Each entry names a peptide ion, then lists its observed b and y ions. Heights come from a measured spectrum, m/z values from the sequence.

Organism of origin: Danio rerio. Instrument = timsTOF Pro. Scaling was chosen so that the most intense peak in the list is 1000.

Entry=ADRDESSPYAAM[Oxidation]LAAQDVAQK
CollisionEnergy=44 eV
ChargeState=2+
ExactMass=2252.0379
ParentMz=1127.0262
275.171; 678 = y2
343.172; 864 = b3
346.208; 169 = y3
445.277; 356 = y4
458.199; 254 = b4
560.304; 831 = y5
587.242; 339 = b5
688.362; 186 = y6
759.400; 441 = y7
761.306; 525 = b7
830.437; 1000 = y8
1092.459; 729 = b10

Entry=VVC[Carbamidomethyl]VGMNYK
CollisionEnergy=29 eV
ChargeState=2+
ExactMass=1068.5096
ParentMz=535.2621
310.176; 647 = y2
359.175; 412 = b3
424.219; 843 = y3
555.260; 569 = y4
612.281; 1000 = y5
711.349; 706 = y6
871.380; 1000 = y7
970.448; 216 = y8

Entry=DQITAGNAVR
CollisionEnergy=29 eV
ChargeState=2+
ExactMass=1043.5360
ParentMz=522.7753
244.093; 64 = b2
274.187; 62 = y2
345.224; 35 = y3
357.177; 133 = b3
458.225; 32 = b4
459.267; 120 = y4
516.289; 298 = y5
529.262; 45 = b5
587.326; 159 = y6
688.374; 1000 = y7
700.326; 16 = b7
801.458; 171 = y8

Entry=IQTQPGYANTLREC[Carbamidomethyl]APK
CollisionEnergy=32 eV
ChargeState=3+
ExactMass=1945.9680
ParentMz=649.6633
242.150; 337 = b2
244.166; 947 = y2
315.203; 484 = y3
343.198; 589 = b3
437.234; 284 = y7++
471.256; 705 = b4
475.233; 295 = y4
487.758; 432 = y8++
544.779; 1000 = y9++
568.309; 263 = b5
580.298; 347 = y10++
604.276; 421 = y5
625.330; 421 = b6
672.357; 284 = b12++
690.340; 558 = y12++
738.867; 358 = y13++
760.377; 379 = y6
788.394; 263 = b7
802.896; 463 = y14++
853.420; 274 = y15++
917.449; 589 = y16++
974.509; 242 = y8
1088.552; 284 = y9
1476.726; 453 = y13

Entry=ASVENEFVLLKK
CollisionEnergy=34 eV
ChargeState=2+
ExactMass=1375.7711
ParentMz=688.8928
258.145; 209 = b3
275.208; 589 = y2
387.187; 566 = b4
388.292; 535 = y3
501.230; 341 = b5
501.376; 527 = y4
600.444; 70 = y5
630.273; 775 = b6
747.513; 1000 = y6
876.410; 171 = b8
876.555; 186 = y7
989.494; 426 = b9
990.598; 178 = y8
1119.641; 194 = y9
1218.709; 202 = y10

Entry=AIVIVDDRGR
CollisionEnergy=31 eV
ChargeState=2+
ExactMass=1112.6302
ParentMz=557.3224
232.140; 310 = y2
284.197; 388 = b3
388.242; 1000 = y3
397.281; 651 = b4
496.349; 349 = b5
503.268; 729 = y4
611.376; 217 = b6
618.295; 822 = y5
717.364; 582 = y6
726.403; 318 = b7
830.448; 496 = y7
929.516; 628 = y8
939.526; 380 = b9

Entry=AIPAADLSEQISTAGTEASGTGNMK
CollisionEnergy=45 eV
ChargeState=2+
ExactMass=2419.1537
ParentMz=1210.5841
278.153; 551 = y2
353.218; 244 = b4
392.196; 564 = y3
424.255; 1000 = b5
449.218; 615 = y4
539.282; 744 = b6
550.265; 692 = y5
607.287; 628 = y6
652.366; 423 = b7
694.319; 603 = y7
739.398; 718 = b8
765.356; 820 = y8
868.441; 410 = b9
894.399; 551 = y9
995.446; 141 = y10
996.500; 436 = b10
1052.468; 244 = y11
1109.584; 372 = b11
1123.505; 256 = y12
1196.616; 141 = b12
1224.552; 526 = y13
1311.584; 308 = y14
1368.701; 500 = b14
1424.669; 474 = y15

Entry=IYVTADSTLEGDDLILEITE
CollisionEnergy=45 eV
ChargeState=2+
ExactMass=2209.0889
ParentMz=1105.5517
249.108; 172 = y2
277.155; 242 = b2
362.192; 252 = y3
376.223; 616 = b3
477.271; 657 = b4
491.235; 828 = y4
548.308; 121 = b5
604.319; 1000 = y5
663.335; 384 = b6
717.403; 182 = y6
750.367; 242 = b7
830.487; 404 = y7
851.415; 202 = b8
964.499; 414 = b9
1093.541; 424 = b10
1117.562; 101 = y10
1150.563; 212 = b11
1246.605; 91 = y11
1380.617; 151 = b13
1460.737; 869 = y13
1493.701; 242 = b14
1606.785; 91 = b15

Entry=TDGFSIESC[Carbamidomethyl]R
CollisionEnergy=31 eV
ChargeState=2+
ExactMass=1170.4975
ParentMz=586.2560
217.082; 183 = b2
274.103; 248 = b3
335.150; 76 = y2
421.172; 176 = b4
422.182; 521 = y3
508.204; 31 = b5
551.224; 1000 = y4
621.288; 31 = b6
664.308; 466 = y5
750.330; 76 = b7
751.340; 597 = y6
898.409; 128 = y7
955.430; 217 = y8
1070.457; 124 = y9

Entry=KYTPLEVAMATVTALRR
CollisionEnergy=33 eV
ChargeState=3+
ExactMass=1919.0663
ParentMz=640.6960
292.166; 184 = b2
331.220; 148 = y2
393.213; 155 = b3
408.756; 29 = y7++
416.234; 194 = b7++
444.275; 126 = y8++
444.304; 100 = y3
451.753; 90 = b8++
509.795; 252 = y9++
515.341; 132 = y4
545.313; 293 = y10++
594.848; 197 = y11++
603.315; 148 = b11++
603.350; 32 = b5
616.389; 74 = y5
659.369; 152 = y12++
703.373; 106 = b13++
715.457; 152 = y6
715.911; 271 = y13++
732.393; 161 = b6
764.437; 1000 = y14++
795.434; 32 = b15++
814.961; 371 = y15++
816.505; 58 = y7
873.485; 129 = b16++
887.542; 35 = y8
896.493; 426 = y16++
902.498; 210 = b8
1018.583; 42 = y9
1033.539; 35 = b9
1089.620; 68 = y10
1104.576; 106 = b10
1317.731; 74 = y12